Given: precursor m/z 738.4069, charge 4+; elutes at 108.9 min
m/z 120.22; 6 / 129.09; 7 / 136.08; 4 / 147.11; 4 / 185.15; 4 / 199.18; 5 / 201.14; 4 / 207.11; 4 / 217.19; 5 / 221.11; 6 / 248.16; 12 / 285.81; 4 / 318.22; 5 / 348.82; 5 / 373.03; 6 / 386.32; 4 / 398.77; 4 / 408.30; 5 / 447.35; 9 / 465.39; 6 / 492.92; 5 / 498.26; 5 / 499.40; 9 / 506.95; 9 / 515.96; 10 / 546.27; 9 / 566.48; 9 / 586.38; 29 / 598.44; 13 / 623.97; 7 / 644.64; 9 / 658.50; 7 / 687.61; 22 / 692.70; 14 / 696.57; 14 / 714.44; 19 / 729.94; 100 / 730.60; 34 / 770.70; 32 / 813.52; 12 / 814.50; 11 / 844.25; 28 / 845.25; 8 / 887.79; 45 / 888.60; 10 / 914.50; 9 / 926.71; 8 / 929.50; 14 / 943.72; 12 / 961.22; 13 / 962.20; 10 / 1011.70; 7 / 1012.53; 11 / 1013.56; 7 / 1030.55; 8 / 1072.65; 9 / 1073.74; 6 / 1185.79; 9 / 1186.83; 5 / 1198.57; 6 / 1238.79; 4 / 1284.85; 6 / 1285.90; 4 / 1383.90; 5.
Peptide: TGRLAVDTDTFSFGVVVLETLAGQRAVK
Confidence in the match: 99%
Not ruled out: none in contention
Modified residues: none
Mass error: +2.1 ppm
Share of listed intensity explained: 41%
Backbone bonds with an ion: 14 of 27
Protein: Interleukin-1 receptor-associated kinase 1 (IRAK1, P51617)
Position in protein: 398-425
Order not fixed by the main ion series: T1-A5, D7-D9, G14-V15, T20-A22, G23-V27
Ion assignments:
m/z 120.22; 6 imm F / 129.09; 7 y(1)-H2O / 136.08; 4 n/a / 147.11; 4 y(1) / 185.15; 4 n/a / 199.18; 5 n/a / 201.14; 4 n/a / 207.11; 4 n/a / 217.19; 5 n/a / 221.11; 6 n/a / 248.16; 12 n/a / 285.81; 4 n/a / 318.22; 5 n/a / 348.82; 5 n/a / 373.03; 6 n/a / 386.32; 4 n/a / 398.77; 4 n/a / 408.30; 5 n/a / 447.35; 9 n/a / 465.39; 6 b(9)++ / 492.92; 5 n/a / 498.26; 5 n/a / 499.40; 9 b(5) / 506.95; 9 b(10)-H2O++ / 515.96; 10 b(10)++ / 546.27; 9 n/a / 566.48; 9 n/a / 586.38; 29 n/a / 598.44; 13 b(6) / 623.97; 7 n/a / 644.64; 9 n/a / 658.50; 7 y(6) / 687.61; 22 n/a / 692.70; 14 y(13)++ / 696.57; 14 n/a / 714.44; 19 n/a / 729.94; 100 n/a / 730.60; 34 n/a / 770.70; 32 y(15)++ / 813.52; 12 n/a / 814.50; 11 n/a / 844.25; 28 y(16)++ / 845.25; 8 n/a / 887.79; 45 y(17)++ / 888.60; 10 n/a / 914.50; 9 n/a / 926.71; 8 n/a / 929.50; 14 b(9) / 943.72; 12 y(9) / 961.22; 13 y(18)++ / 962.20; 10 n/a / 1011.70; 7 y(19)++ / 1012.53; 11 b(10)-H2O / 1013.56; 7 n/a / 1030.55; 8 b(10) / 1072.65; 9 y(10) / 1073.74; 6 y(10) M+1 / 1185.79; 9 y(11) / 1186.83; 5 y(11) M+1 / 1198.57; 6 n/a / 1238.79; 4 n/a / 1284.85; 6 y(12) / 1285.90; 4 y(12) M+1 / 1383.90; 5 y(13).

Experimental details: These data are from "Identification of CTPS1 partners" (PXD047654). Species sampled: Homo sapiens. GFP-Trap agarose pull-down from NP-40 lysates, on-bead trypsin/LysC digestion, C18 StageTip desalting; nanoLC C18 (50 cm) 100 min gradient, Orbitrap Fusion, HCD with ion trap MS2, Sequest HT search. Recorded for this sample: strain: HEK293T; material: cells; extract: GFP-Trap immunoprecipitate, on-bead tryptic digest. The proteins had been digested by trypsin. Measured on Orbitrap Fusion (HCD). MS2 resolution: low (0.5 m/z tolerance).